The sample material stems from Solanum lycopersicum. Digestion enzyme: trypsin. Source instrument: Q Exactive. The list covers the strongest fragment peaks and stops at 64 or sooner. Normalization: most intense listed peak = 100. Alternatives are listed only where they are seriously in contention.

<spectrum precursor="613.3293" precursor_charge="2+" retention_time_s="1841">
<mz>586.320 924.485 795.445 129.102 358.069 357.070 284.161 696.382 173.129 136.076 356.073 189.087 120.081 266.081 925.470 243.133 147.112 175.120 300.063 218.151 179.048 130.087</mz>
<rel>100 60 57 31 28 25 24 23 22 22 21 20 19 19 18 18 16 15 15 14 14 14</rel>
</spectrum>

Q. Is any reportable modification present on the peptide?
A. No modification to report.

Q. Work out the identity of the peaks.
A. y1 +K at 147.112, y6 at 696.382, y7 +V at 795.445, y8 +E at 924.485, b2 +TS at 189.087, y1-H2O at 129.102, y1-NH3 at 130.087, b3-H2O at 284.161

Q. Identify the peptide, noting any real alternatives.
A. TSIEVANHVQK
Confidence in the match: 99%

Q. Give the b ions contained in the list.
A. b2.

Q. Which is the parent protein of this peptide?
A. Phospholipid/glycerol acyltransferase domain-containing protein (LOC101254424, A0A3Q7F5E5), residues 454 to 464.